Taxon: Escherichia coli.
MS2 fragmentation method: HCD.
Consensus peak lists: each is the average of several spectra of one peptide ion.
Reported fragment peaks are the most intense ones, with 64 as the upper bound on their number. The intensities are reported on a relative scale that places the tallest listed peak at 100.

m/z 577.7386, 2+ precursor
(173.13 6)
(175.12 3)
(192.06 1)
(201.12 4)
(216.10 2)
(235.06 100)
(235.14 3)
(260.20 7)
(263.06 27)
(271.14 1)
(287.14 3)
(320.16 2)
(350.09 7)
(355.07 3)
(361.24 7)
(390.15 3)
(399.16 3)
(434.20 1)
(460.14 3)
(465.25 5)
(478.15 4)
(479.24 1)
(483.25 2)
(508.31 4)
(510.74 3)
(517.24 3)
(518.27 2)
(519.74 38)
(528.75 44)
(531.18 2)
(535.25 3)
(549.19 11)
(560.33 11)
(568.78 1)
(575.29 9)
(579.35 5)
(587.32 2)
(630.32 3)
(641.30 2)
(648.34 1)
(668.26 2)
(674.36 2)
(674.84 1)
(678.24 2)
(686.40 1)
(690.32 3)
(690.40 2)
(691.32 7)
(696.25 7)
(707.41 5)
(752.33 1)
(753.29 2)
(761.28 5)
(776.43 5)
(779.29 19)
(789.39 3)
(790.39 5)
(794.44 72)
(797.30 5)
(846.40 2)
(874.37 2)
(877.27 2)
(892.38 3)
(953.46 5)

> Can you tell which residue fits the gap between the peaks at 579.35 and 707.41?
Gap: 128.06 | Match: glutamine (Q) | Residue mass: 128.06

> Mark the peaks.
y2 +IK = 260.20; y3 +T = 361.24; y4 +F = 508.31; y5 +A = 579.35; y6 +Q = 707.41; y7 +S = 794.44; y7-H2O = 776.43; b7-H2O = 877.27; parent-H3PO4++ = 528.75; internal-SQA = 287.14; internal-AFT = 320.16; internal-SQAF = 434.20

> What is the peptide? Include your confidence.
C[Pyro-carbamidomethyl]H[Phospho]SQAFTIK [0.99]

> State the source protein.
Aspartate-semialdehyde dehydrogenase (asd, P0A9Q9), residues 273 to 281.

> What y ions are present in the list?
y2, y3, y4, y5, y6 and y7.

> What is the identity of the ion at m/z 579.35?
m/z 579.35 corresponds to y5, i.e. the last 5 residues (AFTIK), charge 1+.